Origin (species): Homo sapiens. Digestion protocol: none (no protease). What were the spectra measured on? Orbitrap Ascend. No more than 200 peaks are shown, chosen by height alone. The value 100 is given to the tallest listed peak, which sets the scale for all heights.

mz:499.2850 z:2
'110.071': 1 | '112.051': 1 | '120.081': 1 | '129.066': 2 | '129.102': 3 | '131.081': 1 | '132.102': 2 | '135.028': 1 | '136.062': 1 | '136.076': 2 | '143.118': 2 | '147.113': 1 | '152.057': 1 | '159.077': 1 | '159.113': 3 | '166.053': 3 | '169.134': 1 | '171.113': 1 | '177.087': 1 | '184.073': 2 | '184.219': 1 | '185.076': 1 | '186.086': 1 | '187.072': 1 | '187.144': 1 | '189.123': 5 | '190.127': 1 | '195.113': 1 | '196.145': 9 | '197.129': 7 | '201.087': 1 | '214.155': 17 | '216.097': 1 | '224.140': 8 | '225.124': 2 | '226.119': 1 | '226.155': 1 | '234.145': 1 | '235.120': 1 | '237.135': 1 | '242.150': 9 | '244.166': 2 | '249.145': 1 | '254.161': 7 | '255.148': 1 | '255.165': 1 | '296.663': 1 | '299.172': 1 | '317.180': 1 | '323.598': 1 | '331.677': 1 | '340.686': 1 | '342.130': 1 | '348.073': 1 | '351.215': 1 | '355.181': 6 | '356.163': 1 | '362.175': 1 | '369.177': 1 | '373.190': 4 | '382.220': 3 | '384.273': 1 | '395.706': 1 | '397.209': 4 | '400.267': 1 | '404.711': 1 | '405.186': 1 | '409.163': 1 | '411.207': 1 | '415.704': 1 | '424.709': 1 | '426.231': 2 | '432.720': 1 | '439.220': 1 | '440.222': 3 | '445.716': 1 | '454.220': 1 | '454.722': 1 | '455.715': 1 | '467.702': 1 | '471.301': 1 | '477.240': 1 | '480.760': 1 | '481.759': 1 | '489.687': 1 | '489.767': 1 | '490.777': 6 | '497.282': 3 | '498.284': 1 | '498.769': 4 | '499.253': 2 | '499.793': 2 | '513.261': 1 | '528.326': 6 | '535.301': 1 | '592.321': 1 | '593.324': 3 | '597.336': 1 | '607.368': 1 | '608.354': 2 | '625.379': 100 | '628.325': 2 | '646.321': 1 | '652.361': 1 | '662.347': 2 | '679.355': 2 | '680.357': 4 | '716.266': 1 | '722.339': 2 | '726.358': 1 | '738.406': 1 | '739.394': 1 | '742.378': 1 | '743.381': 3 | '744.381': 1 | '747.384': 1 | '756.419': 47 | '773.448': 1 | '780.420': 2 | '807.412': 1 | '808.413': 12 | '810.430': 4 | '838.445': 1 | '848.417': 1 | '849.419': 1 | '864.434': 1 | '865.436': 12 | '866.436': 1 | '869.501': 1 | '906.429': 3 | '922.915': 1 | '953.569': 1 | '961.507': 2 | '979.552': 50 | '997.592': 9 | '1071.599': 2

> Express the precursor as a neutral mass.
996.555 Da [(m/z − 1.00728) × 2].

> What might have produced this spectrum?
{"QIMPGARPK": "99%"}

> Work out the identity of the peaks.
147.113: y1; 244.166: y2; 400.267: y3; 471.301: y4; 528.326: y5; 625.379: y6; 756.419: y7; 869.501: y8; 242.150: b2; 373.190: b3; 426.231: b8++; 129.102: y1-H2O; 226.155: y2-H2O; 608.354: y6-NH3; 739.394: y7-NH3; 224.140: b2-H2O; 225.124: b2-NH3; 355.181: b3-H2O; 356.163: b3-NH3; 214.155: a2; 129.066: internal GA; 226.119: internal PGA; 382.220: internal PGAR
Likely also present: RPPPSGSQGL, charge 2, m/z 498.27; its peaks: 132.102: y1; 189.123: y2; 254.161: b2; 317.180: y3; 351.215: b3; 535.301: b5; 592.321: b6; 679.355: b7; 742.378: y8; 807.412: b8; 864.434: b9